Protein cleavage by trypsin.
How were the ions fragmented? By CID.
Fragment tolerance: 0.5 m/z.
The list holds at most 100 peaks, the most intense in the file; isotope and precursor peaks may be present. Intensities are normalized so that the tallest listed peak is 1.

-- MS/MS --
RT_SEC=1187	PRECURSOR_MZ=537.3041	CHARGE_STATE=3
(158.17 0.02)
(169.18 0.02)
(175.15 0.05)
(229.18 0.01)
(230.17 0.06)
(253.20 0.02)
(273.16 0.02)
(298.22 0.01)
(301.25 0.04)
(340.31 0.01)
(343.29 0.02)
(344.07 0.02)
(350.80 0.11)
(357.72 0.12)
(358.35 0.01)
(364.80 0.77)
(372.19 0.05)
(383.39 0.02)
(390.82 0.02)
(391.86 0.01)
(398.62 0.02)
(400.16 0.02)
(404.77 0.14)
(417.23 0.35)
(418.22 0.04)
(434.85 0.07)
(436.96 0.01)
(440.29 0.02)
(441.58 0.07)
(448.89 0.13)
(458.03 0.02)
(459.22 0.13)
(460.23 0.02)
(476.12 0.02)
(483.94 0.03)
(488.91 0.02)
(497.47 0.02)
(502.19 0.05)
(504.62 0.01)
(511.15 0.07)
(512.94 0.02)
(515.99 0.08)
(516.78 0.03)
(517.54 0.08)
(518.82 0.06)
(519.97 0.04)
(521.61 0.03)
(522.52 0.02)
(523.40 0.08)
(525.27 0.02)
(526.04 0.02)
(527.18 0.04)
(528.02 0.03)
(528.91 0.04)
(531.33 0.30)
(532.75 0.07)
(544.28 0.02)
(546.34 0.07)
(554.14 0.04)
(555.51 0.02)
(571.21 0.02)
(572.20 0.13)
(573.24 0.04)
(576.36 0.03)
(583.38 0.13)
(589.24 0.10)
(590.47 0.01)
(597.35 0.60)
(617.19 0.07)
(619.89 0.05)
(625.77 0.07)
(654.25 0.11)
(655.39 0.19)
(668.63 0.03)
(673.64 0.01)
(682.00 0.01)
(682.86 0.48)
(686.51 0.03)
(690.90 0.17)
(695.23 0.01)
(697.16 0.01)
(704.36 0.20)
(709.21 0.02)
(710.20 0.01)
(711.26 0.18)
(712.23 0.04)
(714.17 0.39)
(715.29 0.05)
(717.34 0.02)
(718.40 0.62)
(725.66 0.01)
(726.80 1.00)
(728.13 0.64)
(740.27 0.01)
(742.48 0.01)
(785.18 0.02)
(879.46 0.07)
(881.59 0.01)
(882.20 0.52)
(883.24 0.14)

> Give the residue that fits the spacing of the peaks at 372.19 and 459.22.
The gap amounts to 87.03; the matching residue is serine (S) at residue mass 87.03.

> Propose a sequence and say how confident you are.
[+229.1629]-AASLRPAPAEGGGAR
Chance of being right: 99%
Alternative assignments: none close

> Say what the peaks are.
273.16 (a_1) | 357.72 (y_8++) | 364.80 (b_5++) | 372.19 (b_2) | 417.23 (y_5) | 418.22 (y_5 iso1) | 441.58 (y_10++) | 448.89 (b_7++) | 459.22 (b_3) | 460.23 (b_3 iso1) | 531.33 (parent-H2O+++) | 532.75 (b_9++) | 572.20 (b_4) | 573.24 (b_4 iso1) | 576.36 (y_12++) | 597.35 (b_10++) | 617.19 (y_7) | 619.89 (y_13++) | 625.77 (b_11++) | 654.25 (b_12++) | 655.39 (y_14++) | 682.86 (b_13++) | 711.26 (b_5-NH3) | 712.23 (b_5-NH3 iso1) | 714.17 (y_8) | 715.29 (y_8 iso1) | 718.40 (b_14++) | 728.13 (b_5) | 785.18 (y_9) | 882.20 (y_10) | 883.24 (y_10 iso1)

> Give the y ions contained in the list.
y5, y7, y8, y9, y10, y12, y13 and y14.

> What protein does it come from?
E3 ubiquitin-protein ligase makorin-3 (Mkrn3, Q60764), residues 68 to 82.

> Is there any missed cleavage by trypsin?
Missed cleavages: none.